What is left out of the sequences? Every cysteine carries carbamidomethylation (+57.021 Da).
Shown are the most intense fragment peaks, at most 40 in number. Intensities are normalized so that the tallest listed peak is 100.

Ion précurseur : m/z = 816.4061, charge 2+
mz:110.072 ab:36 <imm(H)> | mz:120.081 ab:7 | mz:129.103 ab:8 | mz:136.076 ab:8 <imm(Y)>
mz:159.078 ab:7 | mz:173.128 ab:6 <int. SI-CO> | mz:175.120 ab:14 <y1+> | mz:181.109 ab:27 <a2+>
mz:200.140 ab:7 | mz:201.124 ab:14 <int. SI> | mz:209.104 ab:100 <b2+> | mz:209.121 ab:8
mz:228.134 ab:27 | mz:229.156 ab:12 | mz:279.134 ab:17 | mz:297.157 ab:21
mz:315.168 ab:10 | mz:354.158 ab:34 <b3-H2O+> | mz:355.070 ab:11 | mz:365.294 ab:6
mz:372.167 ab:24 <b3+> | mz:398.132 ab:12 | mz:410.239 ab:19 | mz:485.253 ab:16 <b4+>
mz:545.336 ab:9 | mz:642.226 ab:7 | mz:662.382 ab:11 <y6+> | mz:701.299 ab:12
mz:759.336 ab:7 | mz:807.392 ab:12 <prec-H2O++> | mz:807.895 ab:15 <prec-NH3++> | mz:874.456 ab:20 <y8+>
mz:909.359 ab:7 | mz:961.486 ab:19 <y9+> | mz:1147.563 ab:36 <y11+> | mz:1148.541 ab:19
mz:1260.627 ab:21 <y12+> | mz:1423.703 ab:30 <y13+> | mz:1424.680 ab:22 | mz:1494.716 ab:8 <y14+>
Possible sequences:
1) HAYLGESPDSSSIIR (confidence 99%)
Mods: none | Chemical formula: C70H110N20O25 | Calculated monoisotopic mass: 1630.7951 Da | Error: +1.6 ppm | Explained intensity: 64% | Bond coverage: 8 of 14 | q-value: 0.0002 | From protein: RRM domain-containing protein (AXG93_4324s1470, A0A176W012) | Precursor neutral mass: 1630.798 Da

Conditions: Source organism: Marchantia polymorpha. The enzyme used for digestion was trypsin. Acquisition details: instrument Q Exactive, fragmentation HCD.